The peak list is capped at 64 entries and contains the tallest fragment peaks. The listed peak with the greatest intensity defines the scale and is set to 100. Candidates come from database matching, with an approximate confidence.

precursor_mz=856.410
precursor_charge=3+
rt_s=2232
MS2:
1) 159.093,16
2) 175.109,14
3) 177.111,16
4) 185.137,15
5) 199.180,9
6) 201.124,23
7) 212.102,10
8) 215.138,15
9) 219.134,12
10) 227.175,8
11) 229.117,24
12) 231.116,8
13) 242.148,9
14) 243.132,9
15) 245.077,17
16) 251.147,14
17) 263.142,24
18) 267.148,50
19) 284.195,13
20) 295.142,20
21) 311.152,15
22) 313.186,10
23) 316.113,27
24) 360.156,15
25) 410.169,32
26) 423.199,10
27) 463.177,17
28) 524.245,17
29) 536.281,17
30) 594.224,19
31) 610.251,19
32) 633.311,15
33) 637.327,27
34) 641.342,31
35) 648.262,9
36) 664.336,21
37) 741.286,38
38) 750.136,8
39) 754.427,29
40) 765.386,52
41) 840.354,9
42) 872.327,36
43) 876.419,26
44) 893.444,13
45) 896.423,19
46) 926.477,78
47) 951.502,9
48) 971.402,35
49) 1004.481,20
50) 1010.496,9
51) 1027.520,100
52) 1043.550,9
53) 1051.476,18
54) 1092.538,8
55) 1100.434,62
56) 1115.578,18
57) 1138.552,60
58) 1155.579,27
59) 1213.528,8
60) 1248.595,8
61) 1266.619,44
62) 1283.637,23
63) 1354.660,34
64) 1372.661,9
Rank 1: FFDEAMMVELAQQTGDLHLQMI
Conf.: high
Backbone bonds with an ion: 15 of 21 | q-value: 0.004
Peak labels: 263.142 y2, 641.342 y5, 754.427 y6, 926.477 y8, 1027.520 y9, 1155.579 y10, 1283.637 y11, 1354.660 y12, 295.142 b2, 410.169 b3, 610.251 b5, 741.286 b6, 872.327 b7, 971.402 b8, 1100.434 b9, 1213.528 b10, 1010.496 y9-NH3, 1138.552 y10-NH3, 1266.619 y11-NH3, 633.311 y11-H2O^2+, 267.148 a2, 201.124 internal-VE-CO, 215.138 internal-EL-CO, 229.117 internal-VE, 231.116 internal-MV, 242.148 internal-LQ, 243.132 internal-EL, 245.077 internal-DE, 251.147 internal-LH, 313.186 internal-LAQ, 316.113 internal-DEA, 360.156 internal-MVE, 423.199 internal-GDLH

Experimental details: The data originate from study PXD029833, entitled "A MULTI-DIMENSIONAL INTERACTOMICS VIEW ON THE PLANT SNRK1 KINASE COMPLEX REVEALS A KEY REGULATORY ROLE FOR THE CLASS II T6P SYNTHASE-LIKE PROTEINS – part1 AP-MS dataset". The sample material stems from Arabidopsis thaliana. Protease: trypsin.